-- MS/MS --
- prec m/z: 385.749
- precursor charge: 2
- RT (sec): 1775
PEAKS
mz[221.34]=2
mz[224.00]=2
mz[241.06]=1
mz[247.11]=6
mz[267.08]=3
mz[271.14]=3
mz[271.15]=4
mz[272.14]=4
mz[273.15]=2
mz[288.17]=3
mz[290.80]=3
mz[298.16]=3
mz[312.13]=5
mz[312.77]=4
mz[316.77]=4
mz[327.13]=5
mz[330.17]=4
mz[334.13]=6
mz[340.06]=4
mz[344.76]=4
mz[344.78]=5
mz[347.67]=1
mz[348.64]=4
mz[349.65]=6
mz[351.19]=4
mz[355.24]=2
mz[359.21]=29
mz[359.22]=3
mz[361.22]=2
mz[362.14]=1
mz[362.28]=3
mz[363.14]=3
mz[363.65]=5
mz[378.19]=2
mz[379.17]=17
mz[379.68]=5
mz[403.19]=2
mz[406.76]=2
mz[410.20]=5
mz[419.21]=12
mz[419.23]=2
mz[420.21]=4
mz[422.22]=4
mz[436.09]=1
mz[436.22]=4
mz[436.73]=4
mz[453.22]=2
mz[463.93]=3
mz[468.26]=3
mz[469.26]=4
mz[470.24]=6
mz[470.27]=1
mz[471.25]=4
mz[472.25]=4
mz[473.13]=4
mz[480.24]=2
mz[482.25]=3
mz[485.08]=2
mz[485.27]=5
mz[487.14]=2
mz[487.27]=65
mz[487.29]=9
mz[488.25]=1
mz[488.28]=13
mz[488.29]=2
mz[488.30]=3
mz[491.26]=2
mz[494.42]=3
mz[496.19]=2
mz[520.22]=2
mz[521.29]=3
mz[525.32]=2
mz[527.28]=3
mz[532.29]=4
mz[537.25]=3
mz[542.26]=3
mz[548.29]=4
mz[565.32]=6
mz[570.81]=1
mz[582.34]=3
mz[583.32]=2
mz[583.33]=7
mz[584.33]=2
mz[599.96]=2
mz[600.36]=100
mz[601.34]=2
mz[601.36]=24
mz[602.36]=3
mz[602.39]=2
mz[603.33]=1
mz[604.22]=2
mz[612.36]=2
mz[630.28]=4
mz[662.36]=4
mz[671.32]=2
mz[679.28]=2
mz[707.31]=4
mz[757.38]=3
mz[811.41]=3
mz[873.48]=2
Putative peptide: VALQALR [fair] / GLLQALR [speculative]
The fragments do not clearly separate these candidates.
Matched peaks (top candidate): {"y2": 288.17, "y3": 359.21, "y4": 487.27, "y5": 600.36, "y5 isotope": 601.34}

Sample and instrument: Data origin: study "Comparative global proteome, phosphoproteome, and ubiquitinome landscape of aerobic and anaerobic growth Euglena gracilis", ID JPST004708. Source organism: Euglena gracilis. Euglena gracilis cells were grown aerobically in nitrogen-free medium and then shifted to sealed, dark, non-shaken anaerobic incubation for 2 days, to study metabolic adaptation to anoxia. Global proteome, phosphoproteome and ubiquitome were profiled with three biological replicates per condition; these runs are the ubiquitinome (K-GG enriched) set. Experimental condition: strain: NIES-48; material: cells; treatment: anaerobic (sealed, dark, no shaking, 2 days); medium: nitrogen-free modified Cramer-Myers medium pH 3.5; extract: K-epsilon-GG ubiquitin remnant peptide enrichment; method: timsTOF HT, 60 min gradient, DDA. The enzyme used for digestion was trypsin. Fragment masses are of low resolution, good to about 0.5 m/z.